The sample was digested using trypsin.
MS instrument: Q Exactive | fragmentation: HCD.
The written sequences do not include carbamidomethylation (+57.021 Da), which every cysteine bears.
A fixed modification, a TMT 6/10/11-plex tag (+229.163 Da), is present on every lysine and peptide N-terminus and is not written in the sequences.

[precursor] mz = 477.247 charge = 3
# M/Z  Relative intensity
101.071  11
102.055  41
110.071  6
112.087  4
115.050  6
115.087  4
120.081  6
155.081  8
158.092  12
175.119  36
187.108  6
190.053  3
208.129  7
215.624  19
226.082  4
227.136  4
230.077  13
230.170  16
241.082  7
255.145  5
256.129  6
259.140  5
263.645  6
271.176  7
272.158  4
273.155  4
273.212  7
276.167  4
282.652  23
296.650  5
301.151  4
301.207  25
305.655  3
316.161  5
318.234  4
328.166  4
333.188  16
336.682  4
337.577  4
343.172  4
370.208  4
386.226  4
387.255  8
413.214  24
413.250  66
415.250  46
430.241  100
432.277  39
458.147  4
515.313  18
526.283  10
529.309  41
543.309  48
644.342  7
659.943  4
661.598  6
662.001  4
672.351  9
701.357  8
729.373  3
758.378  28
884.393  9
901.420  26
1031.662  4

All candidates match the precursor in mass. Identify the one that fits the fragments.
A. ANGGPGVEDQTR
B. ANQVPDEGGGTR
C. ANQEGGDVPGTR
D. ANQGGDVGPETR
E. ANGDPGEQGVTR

Option C, ANQEGGDVPGTR. Series b and y, matched ions: 5 for A, 6 for B, 15 for C, 5 for D and 4 for E.

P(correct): 0.99
Ions assigned:
- 430.241: y4+
- 543.309: b3+
- 415.250: b2+
- 102.055: imm(E)
- 529.309: y5+
- 175.119: y1+
- 758.378: y8+
- 901.420: b7+
- 301.207: b1+
- 413.214: y4-NH3+
- 215.624: y4++
- 515.313: a3+
- 230.170: whole tag
- 333.188: y3+
- 230.077: int GGD
- 158.092: y1-NH3+
- 101.071: imm(Q)
- 526.283: b3-NH3+
- 884.393: b7-NH3+
- 672.351: b4+
- 701.357: y7+
- 155.081: int PG
- 387.255: a2+
- 273.212: a1+
- 644.342: y6+
- 115.050: int GG
- 256.129: int PGT
- 316.161: y3-NH3+
- 259.140: y2-NH3+
- 276.167: y2+
- 112.087: imm(R-NH3)
- 729.373: b5+